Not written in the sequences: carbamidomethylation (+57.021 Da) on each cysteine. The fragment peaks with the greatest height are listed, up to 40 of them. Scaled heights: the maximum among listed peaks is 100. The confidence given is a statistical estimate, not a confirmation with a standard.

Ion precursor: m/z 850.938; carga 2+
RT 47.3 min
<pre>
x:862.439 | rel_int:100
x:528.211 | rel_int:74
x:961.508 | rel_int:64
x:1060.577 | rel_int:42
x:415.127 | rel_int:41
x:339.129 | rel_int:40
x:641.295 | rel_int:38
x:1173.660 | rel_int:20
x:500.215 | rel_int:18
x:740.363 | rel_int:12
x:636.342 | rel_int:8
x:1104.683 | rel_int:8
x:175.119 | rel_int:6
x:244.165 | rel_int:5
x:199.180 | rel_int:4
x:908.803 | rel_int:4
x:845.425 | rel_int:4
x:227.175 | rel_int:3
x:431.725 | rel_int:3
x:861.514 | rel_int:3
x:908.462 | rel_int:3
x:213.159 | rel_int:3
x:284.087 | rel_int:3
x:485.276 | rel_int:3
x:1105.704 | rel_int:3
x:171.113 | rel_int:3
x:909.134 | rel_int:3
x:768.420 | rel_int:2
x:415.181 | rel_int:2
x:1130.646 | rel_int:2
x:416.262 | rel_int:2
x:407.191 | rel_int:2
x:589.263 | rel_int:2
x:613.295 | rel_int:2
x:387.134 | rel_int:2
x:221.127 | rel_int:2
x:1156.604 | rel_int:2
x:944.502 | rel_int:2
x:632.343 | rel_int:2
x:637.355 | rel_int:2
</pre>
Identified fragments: 175.119 = y1, 416.262 = y4, 636.342 = y6, 862.439 = y8, 431.725 = y8^2, 961.508 = y9, 1060.577 = y10, 1173.660 = y11, 284.087 = b3, 415.127 = b4, 528.211 = b5, 641.295 = b6, 740.363 = b7, 387.134 = a4, 500.215 = a5, 171.113 = internal-AV, 199.180 = internal-LL-CO, 213.159 = internal-LV, 227.175 = internal-LL, 589.263 = internal-PEGYAA
Assignment: [Gln->pyro-Glu]-QGDMLLVVPEGYAAVR, confident, 99%
PTMs: cyclisation to pyroglutamate on the N-terminus
Monoisotopic mass: 1699.8603 Da
Bond coverage: 9 of 15
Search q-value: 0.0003
Measured neutral mass: 1699.861 Da
Residues the ladder does not order: Q1-D3, P9-E10, G11-Y12, A13-V15

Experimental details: The analysed material came from Nicotiana benthamiana. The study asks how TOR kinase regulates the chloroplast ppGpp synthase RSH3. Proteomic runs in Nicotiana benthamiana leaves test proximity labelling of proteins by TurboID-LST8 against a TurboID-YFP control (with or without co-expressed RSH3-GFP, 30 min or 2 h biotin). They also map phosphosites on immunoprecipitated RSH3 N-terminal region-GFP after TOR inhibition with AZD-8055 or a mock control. Sample conditions: material: leaf. Proteins were digested with trypsin. Instrument = Q Exactive; fragmentation = HCD.